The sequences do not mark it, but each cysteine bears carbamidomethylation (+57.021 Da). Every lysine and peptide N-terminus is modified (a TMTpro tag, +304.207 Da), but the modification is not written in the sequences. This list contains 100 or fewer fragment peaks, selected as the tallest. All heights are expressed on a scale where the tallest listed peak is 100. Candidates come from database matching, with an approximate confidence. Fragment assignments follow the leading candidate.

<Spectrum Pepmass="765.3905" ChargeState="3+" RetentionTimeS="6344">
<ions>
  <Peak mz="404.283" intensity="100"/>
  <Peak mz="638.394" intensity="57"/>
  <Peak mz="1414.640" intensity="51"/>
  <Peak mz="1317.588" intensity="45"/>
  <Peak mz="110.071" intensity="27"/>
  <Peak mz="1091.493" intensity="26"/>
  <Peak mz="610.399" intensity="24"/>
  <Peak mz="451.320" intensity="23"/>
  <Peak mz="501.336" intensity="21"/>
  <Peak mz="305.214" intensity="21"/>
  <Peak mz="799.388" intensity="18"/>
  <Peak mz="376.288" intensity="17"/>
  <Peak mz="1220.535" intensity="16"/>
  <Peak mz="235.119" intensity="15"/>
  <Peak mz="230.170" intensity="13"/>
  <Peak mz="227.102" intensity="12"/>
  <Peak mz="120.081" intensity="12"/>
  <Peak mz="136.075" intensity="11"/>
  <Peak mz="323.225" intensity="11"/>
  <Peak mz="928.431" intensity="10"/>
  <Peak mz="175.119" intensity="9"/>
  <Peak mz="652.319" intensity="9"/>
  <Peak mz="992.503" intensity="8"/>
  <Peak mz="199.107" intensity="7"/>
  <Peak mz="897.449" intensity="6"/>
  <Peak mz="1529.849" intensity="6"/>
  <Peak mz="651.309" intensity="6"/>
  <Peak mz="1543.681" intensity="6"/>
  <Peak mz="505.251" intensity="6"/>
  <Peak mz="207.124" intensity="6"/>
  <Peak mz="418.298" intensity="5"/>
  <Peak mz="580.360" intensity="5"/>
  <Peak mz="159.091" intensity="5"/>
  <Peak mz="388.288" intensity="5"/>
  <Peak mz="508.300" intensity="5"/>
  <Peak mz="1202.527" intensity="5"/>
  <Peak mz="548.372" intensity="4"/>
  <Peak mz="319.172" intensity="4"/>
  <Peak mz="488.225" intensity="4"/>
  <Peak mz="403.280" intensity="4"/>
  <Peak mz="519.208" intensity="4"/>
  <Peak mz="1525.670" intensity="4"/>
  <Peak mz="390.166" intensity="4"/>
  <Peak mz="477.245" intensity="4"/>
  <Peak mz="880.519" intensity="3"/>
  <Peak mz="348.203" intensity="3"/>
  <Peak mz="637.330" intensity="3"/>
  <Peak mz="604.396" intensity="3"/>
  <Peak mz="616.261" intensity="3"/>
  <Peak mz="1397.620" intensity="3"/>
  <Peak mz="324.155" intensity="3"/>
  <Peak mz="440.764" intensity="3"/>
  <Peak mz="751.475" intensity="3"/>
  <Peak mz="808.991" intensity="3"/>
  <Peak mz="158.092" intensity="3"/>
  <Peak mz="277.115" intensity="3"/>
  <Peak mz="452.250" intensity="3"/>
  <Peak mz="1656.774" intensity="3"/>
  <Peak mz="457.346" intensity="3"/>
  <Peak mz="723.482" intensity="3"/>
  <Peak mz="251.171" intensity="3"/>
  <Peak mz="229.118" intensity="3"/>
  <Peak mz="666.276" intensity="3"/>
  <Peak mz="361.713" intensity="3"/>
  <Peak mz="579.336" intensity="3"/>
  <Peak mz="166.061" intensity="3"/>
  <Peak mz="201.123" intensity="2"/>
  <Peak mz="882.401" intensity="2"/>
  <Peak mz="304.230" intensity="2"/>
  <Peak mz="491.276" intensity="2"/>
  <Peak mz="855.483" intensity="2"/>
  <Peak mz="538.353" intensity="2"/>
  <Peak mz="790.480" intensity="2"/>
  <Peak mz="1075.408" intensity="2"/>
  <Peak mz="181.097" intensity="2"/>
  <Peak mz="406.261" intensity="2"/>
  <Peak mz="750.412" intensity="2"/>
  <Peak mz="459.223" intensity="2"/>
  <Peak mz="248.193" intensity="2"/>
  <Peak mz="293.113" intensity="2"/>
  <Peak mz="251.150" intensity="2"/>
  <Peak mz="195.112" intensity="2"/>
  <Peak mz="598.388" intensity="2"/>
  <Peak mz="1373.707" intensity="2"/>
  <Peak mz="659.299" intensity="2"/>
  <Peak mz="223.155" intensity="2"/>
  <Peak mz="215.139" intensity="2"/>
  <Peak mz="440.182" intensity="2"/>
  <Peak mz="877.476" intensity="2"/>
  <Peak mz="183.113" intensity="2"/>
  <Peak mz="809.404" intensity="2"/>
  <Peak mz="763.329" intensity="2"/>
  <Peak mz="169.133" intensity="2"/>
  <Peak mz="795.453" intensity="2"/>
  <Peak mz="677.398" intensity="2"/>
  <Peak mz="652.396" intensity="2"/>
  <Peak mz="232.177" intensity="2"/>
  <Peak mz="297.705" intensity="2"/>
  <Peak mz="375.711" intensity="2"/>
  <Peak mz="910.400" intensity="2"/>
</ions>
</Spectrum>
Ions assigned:
175.12 → y1 +R
319.17 → y3 +GS
505.25 → y4 +W
652.32 → y5 +F
799.39 → y6 +F
928.43 → y7 +E
1091.49 → y8 +Y
1220.54 → y9 +E
1317.59 → y10 +P
659.30 → y10++
1414.64 → y11 +P
1543.68 → y12 +E
1656.77 → y13 +I
404.28 → b1 +V
501.34 → b2 +P
638.39 → b3 +H
751.48 → b4 +I
880.52 → b5 +E
440.76 → b5++
158.09 → y1-NH3
488.23 → y4-NH3
1202.53 → y9-H2O
1397.62 → y11-NH3
1525.67 → y12-H2O
376.29 → a1
610.40 → a3
723.48 → a4
195.11 → internal PP
199.11 → internal EP-CO
207.12 → internal PH-CO
223.16 → internal HI-CO
227.10 → internal EP
235.12 → internal PH
251.15 → internal HI
277.12 → internal EF
293.11 → internal EY
324.16 → internal EPP
348.20 → internal PHI
390.17 → internal PEY
440.18 → internal YEF
477.25 → internal PHIE
519.21 → internal PEYE
616.26 → internal PPEYE
666.28 → internal PEYEF
763.33 → internal PPEYEF
110.07 → imm H
120.08 → imm F
136.08 → imm Y
159.09 → imm W
305.21 → whole tag
Best candidate: VPHIEPPEYEFFWGSR
Reliability: 0.99
Modified residues: only the fixed ones | Chemical formula: C104[13C]7H153N23[15N]2O28 | Precursor mass error: +0.2 ppm | Explained intensity: 77% | Cleavages seen: 14 of 15 | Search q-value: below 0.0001 | Protein match: Necdin (Ndn, P25233) | Position in protein: 254-269 | Species: Mus musculus | Precursor neutral mass: 2293.150 Da | Order not shown by the fragments: G14-S15

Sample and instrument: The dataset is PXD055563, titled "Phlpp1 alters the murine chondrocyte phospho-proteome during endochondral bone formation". Source organism: Mus musculus. The sample: material: chondrocytes; extract: total protein (unenriched); fraction: 06. Enzyme used for proteolysis: trypsin. Measurements were performed with Orbitrap Fusion Lumos as the instrument.